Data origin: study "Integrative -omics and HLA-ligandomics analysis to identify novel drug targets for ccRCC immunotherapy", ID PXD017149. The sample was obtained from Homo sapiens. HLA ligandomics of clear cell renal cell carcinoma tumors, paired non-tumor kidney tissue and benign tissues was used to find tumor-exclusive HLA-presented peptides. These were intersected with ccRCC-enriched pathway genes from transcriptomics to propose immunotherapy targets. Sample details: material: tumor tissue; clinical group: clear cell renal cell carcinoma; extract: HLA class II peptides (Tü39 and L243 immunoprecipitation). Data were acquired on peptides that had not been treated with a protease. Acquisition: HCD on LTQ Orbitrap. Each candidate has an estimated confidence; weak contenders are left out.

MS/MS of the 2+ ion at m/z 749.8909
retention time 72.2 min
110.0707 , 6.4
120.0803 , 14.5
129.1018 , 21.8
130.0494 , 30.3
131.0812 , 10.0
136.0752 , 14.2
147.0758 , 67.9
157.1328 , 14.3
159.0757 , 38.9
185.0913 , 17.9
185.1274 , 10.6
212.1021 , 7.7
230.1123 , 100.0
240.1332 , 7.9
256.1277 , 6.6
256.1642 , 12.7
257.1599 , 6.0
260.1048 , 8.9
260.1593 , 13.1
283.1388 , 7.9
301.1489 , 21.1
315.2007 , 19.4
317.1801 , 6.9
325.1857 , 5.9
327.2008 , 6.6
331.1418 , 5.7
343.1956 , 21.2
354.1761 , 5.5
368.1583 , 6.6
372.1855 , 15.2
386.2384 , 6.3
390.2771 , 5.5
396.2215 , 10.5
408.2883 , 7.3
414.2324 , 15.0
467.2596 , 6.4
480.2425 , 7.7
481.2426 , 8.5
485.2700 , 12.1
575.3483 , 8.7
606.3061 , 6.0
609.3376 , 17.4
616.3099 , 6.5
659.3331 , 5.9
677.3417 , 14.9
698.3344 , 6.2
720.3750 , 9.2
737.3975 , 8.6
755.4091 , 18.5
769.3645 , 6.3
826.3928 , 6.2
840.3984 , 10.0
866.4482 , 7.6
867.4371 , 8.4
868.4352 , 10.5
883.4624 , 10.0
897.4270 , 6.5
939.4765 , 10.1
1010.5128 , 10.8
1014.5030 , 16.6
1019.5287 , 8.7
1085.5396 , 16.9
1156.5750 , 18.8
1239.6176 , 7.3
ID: SAAIAAMQKFYGLQ
Est. probability: 0.99
Mods: none
Molecular formula: C68H107N17O19S
Calculated monoisotopic mass: 1497.7650 Da
Precursor error: +1.5 ppm
Matched intensity: 68%
Bonds covered: 11 of 13
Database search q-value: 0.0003
Protein match: Matrix metalloproteinase-14 (MMP14, P50281)
Species: Homo sapiens
Stretches of unproven order: S1-A2, K9-F10
Ions assigned:
* 230.1123 = b3
* 147.0758 = y1
* 159.0757 = b2
* 130.0494 = y1-NH3
* 343.1956 = b4
* 315.2007 = a4
* 1156.5750 = y10
* 755.4091 = y6
* 1085.5396 = y9
* 1014.5030 = y8
* 414.2324 = b5
* 120.0803 = immonium F
* 157.1328 = internal-AI-CO
* 136.0752 = immonium Y
* 260.1593 = y2
* 256.1642 = internal-AAI
* 485.2700 = b6
* 185.1274 = internal-AI
* 396.2215 = b5-H2O
* 883.4624 = y7
* 131.0812 = a2
* 260.1048 = internal-MQ
* 1019.5287 = b10
* 481.2426 = internal-FYGL
* 480.2425 = y4
* 212.1021 = b3-H2O
* 1239.6176 = b12
* 317.1801 = y3
* 327.2008 = internal-AAIA
* 368.1583 = internal-FYG
* 616.3099 = b7
* 467.2596 = b6-H2O
* 386.2384 = a5
* 257.1599 = internal-QK
* 325.1857 = b4-H2O
* 331.1418 = internal-AMQ